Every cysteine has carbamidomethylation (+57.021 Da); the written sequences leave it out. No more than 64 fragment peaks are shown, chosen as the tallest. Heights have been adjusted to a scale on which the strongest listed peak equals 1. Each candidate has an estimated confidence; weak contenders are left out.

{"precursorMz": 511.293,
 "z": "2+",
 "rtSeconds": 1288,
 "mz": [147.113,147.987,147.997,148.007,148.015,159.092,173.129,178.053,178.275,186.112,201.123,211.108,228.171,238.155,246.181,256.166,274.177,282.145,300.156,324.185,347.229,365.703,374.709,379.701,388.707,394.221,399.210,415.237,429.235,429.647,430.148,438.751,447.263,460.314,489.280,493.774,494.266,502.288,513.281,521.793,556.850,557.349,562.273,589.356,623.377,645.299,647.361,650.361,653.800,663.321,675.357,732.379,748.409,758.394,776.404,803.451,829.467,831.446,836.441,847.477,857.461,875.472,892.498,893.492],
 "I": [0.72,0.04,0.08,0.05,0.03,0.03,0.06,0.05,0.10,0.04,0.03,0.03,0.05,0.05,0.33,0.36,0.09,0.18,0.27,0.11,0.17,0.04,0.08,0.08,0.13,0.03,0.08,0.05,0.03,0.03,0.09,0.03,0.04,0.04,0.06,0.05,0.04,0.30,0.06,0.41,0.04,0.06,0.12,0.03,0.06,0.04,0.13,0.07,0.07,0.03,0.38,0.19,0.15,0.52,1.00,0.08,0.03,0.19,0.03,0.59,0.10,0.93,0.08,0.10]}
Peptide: GANRYLTVK
Certainty: 99%
Modified residues: none; Bond coverage: 6 of 8; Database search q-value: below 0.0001; Observed mass: 1020.571 Da
Identified fragments:
y1 147.113
y2 246.181
y3 347.229
y4 460.314
y5 623.377
y7²⁺ 447.263
b4 399.210
b5 562.273
b6 675.357
b7 776.404
b7²⁺ 388.707
b8 875.472
y2-H2O 228.171
y7-NH3²⁺ 438.751
b7-H2O 758.394
b7-H2O²⁺ 379.701
b8-H2O 857.461
b8-H2O²⁺ 429.235
a6 647.361
a7 748.409
a8 847.477
parent-H2O²⁺ 502.288
int. TV-CO 173.129
int. TV 201.123

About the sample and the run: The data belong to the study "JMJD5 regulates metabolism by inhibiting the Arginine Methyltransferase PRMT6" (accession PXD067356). Organisms in this study: Homo sapiens and Mus musculus. Recorded for this sample: genotype: JMJD5 catalytically dead mutant. The proteins were cleaved with trypsin. Data were collected with HCD fragmentation on Orbitrap Fusion Lumos.